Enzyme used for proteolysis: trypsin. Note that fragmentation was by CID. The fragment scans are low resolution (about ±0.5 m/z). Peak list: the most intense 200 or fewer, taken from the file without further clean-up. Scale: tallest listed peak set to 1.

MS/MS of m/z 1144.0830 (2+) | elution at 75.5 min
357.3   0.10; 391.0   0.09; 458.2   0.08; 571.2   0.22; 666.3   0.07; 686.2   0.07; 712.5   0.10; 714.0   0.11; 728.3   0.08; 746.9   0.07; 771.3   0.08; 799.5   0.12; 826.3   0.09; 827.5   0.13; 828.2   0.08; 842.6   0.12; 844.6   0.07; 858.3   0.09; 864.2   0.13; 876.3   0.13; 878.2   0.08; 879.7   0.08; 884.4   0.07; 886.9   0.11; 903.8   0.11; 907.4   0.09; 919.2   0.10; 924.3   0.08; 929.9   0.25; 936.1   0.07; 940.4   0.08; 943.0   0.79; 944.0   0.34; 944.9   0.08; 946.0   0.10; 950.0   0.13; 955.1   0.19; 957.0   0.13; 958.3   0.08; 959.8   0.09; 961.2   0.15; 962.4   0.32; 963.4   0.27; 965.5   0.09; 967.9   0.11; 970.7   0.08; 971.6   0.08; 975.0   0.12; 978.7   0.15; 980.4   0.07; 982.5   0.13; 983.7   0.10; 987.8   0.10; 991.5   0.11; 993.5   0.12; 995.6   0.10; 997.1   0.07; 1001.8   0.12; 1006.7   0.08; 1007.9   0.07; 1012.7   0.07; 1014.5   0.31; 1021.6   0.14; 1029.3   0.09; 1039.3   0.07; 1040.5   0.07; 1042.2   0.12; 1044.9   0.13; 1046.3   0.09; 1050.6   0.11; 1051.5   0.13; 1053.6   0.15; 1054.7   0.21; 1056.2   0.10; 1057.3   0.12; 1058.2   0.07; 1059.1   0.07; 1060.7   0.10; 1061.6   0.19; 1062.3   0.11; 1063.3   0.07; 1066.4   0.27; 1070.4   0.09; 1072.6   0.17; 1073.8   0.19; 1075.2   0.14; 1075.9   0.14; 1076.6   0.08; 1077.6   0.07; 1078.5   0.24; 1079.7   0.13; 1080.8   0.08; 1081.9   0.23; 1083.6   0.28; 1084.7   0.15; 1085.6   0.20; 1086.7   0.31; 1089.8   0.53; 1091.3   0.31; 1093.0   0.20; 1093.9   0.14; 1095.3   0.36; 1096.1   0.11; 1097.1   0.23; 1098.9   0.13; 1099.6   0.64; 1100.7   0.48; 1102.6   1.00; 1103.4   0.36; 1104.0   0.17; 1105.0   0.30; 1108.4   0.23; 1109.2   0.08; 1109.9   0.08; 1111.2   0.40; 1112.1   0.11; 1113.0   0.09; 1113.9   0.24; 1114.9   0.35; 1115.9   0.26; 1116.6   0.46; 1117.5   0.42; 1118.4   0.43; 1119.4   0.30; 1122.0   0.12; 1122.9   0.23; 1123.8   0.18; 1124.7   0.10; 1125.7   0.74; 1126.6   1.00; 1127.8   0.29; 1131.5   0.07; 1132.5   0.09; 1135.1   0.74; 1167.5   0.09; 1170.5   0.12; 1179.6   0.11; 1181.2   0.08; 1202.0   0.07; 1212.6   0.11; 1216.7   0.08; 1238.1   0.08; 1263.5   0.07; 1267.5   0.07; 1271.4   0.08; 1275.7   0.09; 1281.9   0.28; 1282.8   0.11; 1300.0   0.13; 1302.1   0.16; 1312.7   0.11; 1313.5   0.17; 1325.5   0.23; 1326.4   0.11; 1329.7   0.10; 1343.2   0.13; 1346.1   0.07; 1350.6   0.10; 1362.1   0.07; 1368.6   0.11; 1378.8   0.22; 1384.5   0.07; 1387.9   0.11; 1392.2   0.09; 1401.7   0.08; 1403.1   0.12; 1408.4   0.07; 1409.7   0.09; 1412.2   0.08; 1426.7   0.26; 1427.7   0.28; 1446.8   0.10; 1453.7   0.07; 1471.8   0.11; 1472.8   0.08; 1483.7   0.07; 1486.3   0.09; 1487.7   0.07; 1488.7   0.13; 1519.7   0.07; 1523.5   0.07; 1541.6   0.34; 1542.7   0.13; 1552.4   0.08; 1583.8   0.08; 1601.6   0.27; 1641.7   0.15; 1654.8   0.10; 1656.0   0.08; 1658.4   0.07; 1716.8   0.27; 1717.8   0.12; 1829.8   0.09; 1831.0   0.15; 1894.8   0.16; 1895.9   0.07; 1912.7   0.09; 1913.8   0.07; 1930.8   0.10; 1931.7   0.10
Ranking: {"ELQFDLDNNVHYLDITPLK": "very high, 99%"}
Elemental formula: C104H159N25O33 | Calculated monoisotopic mass: 2286.1532 Da | Cleavages seen: 12 of 18 | Precursor neutral mass: 2286.151 Da | Order taken from the database: E1-D5, N9-V10, L18-K19
Fragment ions:
* 1135.1 = p-H2O++
* 1099.6 = y9
* 1100.7 = y9 M+1
* 1541.6 = y13
* 962.4 = y8
* 1014.5 = b17++
* 1427.7 = y12 M+1
* 1601.6 = b13
* 1716.8 = b14
* 1426.7 = y12
* 1325.5 = b11
* 571.2 = y5
* 1488.7 = b12
* 1542.7 = y13 M+1
* 1717.8 = b14 M+1
* 799.5 = y7
* 1170.5 = b10-H2O
* 1326.4 = b11 M+1
* 1312.7 = y11
* 714.0 = y12++
* 357.3 = y3
* 1931.7 = b16 M+1
* 1654.8 = y14
* 1930.8 = b16
* 1829.8 = b15
* 458.2 = y4
* 728.3 = b6-H2O
* 1583.8 = b13-H2O
* 1656.0 = y14 M+1
* 958.3 = b8-NH3
* 686.2 = y6